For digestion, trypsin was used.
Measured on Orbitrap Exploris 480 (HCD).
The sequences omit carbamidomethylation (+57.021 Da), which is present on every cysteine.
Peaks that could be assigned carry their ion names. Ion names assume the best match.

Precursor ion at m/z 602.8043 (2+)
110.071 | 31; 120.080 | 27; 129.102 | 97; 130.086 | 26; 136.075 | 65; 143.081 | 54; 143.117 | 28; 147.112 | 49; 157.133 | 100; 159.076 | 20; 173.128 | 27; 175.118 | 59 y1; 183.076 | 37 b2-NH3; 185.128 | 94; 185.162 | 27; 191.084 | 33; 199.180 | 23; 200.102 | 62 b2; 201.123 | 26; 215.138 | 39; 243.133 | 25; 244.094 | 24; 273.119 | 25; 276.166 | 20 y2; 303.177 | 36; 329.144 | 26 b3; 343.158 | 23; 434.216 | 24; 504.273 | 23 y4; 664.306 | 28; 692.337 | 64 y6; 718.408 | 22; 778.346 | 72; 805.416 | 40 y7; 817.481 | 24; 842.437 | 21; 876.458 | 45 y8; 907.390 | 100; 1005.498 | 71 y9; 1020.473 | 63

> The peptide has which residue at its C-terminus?
Arginine [R].

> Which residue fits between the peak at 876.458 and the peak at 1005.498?
That is a gap of 129.040, so it matches glutamate (E) (residue mass 129.043).

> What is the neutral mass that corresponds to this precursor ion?
1203.594 Da, i.e. (m/z − 1.00728) × 2.

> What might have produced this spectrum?
AQEALGMVETR
P(correct): 99%